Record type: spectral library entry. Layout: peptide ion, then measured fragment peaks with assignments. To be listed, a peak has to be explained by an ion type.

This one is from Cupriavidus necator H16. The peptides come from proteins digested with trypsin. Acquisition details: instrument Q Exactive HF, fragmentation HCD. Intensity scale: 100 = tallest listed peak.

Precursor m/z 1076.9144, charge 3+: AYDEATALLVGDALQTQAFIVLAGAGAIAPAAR
282.1813 : 8.2% [IAP internal]
397.2202 : 5.9% [y4-NH3+]
414.2459 : 60.0% [y4+]
485.2826 : 44.5% [y5+]
598.3667 : 26.5% [y6+]
633.2529 : 6.1% [b6-H2O+]
669.4050 : 19.9% [y7+]
704.2870 : 11.6% [b7-H2O+]
722.2988 : 13.5% [b7+]
726.4255 : 64.1% [y8+]
797.4635 : 26.2% [y9+]
817.3710 : 11.5% [b8-H2O+]
835.3835 : 28.3% [b8+]
854.4849 : 100.0% [y10+]
925.5220 : 50.4% [y11+]
930.4563 : 7.6% [b9-H2O+]
948.4684 : 26.6% [b9+]
1029.5245 : 8.4% [b10-H2O+]
1038.6064 : 30.7% [y12+]
1047.5372 : 27.1% [b10+]
1137.6775 : 21.2% [y13+]
1250.7618 : 10.8% [y14+]
1397.8291 : 9.2% [y15+]
Confidence: secure

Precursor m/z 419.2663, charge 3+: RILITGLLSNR
112.0874 : 2.1% [immonium R-NH3]
141.0659 : 1.8% [TG-H2O internal]
143.1179 : 12.8% [GL-CO internal]
157.1086 : 1.9% [y1-H2O+]
158.0927 : 3.7% [y1-NH3+]
159.0764 : 4.5% [TG internal]
171.1128 : 3.6% [GL internal]
175.1191 : 18.0% [y1+]
199.1808 : 6.9% [IL-CO internal]
201.1236 : 2.6% [LS internal]
202.0825 : 2.1% [SN internal]
227.1753 : 3.3% [IL internal]
245.1428 : 8.5% [y4++]
270.1926 : 5.1% [b2+]
272.1354 : 5.3% [y2-NH3+]
289.1618 : 9.9% [y2+]
290.2023 : 14.7% [b5-H2O++]
299.2079 : 1.8% [b5++]
318.7131 : 11.0% [b6-H2O++]
355.2814 : 5.7% [a3+]
358.1831 : 1.8% [y3-H2O+]
359.1666 : 6.0% [y3-NH3+]
376.1939 : 98.5% [y3+]
383.2764 : 39.9% [b3+]
468.3656 : 15.8% [a4+]
471.2666 : 4.6% [y4-H2O+]
472.2480 : 3.3% [y4-NH3+]
489.2780 : 100.0% [y4+]
496.3606 : 36.9% [b4+]
569.4124 : 3.2% [a5+]
579.3976 : 6.0% [b5-H2O+]
597.4078 : 7.5% [b5+]
602.3616 : 13.2% [y5+]
626.4348 : 7.6% [a6+]
636.4186 : 4.7% [b6-H2O+]
641.3740 : 2.3% [y6-H2O+]
654.4297 : 78.3% [b6+]
659.3834 : 35.0% [y6+]
739.5194 : 17.5% [a7+]
742.4219 : 1.6% [y7-H2O+]
760.4307 : 11.6% [y7+]
767.5138 : 34.1% [b7+]
Confidence: secure

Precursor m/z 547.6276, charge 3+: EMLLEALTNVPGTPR
155.0814 : 2.5% [PG internal]
175.1191 : 5.3% [y1+]
198.0873 : 2.3% [TN-H2O internal]
199.1808 : 3.2% [LL-CO internal]
215.1393 : 2.4% [LT internal]
216.0980 : 6.1% [TN internal]
227.1754 : 3.5% [LL internal]
233.0955 : 5.9% [a2+]
243.1339 : 5.2% [LE internal]
255.1453 : 7.6% [y2-NH3+]
261.0904 : 5.4% [b2+]
264.1505 : 27.1% [y5++]
272.1720 : 3.9% [y2+]
314.1707 : 4.0% [LEA internal]
356.1639 : 6.9% [b3-H2O+]
374.1741 : 4.4% [b3+]
430.2408 : 11.0% [y4+]
469.2472 : 4.3% [b4-H2O+]
487.2586 : 2.4% [b4+]
509.2824 : 3.8% [y5-H2O+]
527.2938 : 100.0% [y5+]
598.2898 : 3.5% [b5-H2O+]
616.3015 : 2.3% [b5+]
626.3613 : 4.2% [y6+]
669.3270 : 4.3% [b6-H2O+]
687.3380 : 8.1% [b6+]
740.4052 : 6.5% [y7+]
800.4222 : 3.0% [b7+]
841.4529 : 4.2% [y8+]
Confidence: secure

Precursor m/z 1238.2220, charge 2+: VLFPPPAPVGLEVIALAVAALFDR
175.1189 : 5.2% [y1+]
185.1647 : 2.4% [a2+]
195.1131 : 2.4% [PP internal]
197.1284 : 1.1% [PV internal]
213.1598 : 5.9% [b2+]
217.1341 : 2.2% [FP-CO internal]
245.1283 : 2.2% [FP internal]
266.1495 : 2.6% [PPA internal]
360.2280 : 1.8% [b3+]
363.2023 : 11.8% [PPPA internal]
365.2169 : 1.0% [PAPV internal]
429.2856 : 1.4% [a4+]
457.2804 : 2.0% [b4+]
462.2708 : 2.2% [PPAPV internal]
559.3225 : 2.9% [PPPAPV internal]
621.3353 : 1.5% [y5+]
692.3733 : 2.4% [y6+]
722.4218 : 2.1% [b7+]
791.4437 : 1.7% [y7+]
862.4785 : 3.2% [y8+]
877.5161 : 2.6% [y17++]
961.5596 : 5.8% [y19++]
975.5614 : 2.1% [b10+]
1010.0851 : 36.4% [y20++]
1046.5984 : 4.1% [y10+]
1058.6118 : 100.0% [y21++]
1132.1461 : 6.7% [y22++]
1159.6851 : 3.2% [y11+]
1258.7516 : 2.9% [y12+]
1387.7960 : 3.8% [y13+]
1500.8889 : 1.3% [b15+]
1557.9027 : 5.7% [y15+]
1754.0206 : 17.5% [y17+]
1825.0616 : 2.1% [y18+]
1922.1141 : 11.0% [y19+]
2019.1646 : 15.9% [y20+]
2116.2151 : 5.2% [y21+]
Confidence: secure

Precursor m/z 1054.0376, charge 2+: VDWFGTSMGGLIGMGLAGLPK
147.1129 : 8.8% [y1+]
159.0918 : 100.0% [immonium W]
215.1030 : 7.3% [b2+]
226.1552 : 10.0% [y2-H2O+]
228.1344 : 8.4% [GGL internal]
244.1658 : 69.2% [y2+]
302.1142 : 15.1% [DW internal]
306.1609 : 14.0% [WF-CO internal]
334.1562 : 7.3% [WF internal]
401.1822 : 39.7% [b3+]
414.2710 : 19.2% [y4+]
485.3090 : 20.3% [y5+]
506.2044 : 7.9% [DWFG internal]
655.4142 : 22.7% [y7+]
775.3365 : 7.6% [b7-H2O+]
786.4556 : 9.2% [y8+]
843.4766 : 62.3% [y9+]
956.5614 : 31.2% [y10+]
1069.6439 : 7.5% [y11+]
1126.6672 : 20.9% [y12+]
1183.6880 : 63.1% [y13+]
1314.7314 : 25.3% [y14+]
1401.7618 : 30.6% [y15+]
1502.8130 : 11.0% [y16+]
1541.8250 : 6.0% [y17-H2O+]
1559.8307 : 40.0% [y17+]
1706.8977 : 8.1% [y18+]
Confidence: secure